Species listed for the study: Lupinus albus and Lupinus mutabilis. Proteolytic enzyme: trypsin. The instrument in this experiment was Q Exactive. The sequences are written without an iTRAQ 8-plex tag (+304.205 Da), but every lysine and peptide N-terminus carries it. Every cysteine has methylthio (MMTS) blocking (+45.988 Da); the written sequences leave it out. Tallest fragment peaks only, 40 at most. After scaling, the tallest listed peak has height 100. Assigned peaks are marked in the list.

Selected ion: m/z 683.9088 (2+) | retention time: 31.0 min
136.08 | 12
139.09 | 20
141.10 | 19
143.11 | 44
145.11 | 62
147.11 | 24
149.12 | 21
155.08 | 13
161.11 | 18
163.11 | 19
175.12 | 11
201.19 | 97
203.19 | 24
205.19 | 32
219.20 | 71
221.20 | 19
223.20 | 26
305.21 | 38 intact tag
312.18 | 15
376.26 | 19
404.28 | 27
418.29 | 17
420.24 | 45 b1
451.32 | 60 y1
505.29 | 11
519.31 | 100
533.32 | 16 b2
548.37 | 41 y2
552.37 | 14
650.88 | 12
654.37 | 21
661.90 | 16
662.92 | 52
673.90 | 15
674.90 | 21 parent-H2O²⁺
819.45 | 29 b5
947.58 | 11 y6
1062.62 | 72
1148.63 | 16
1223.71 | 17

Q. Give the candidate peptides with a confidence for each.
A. DLTANPK (strong)

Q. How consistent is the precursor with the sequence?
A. The computed m/z is 683.9111; the error is therefore -3.4 ppm.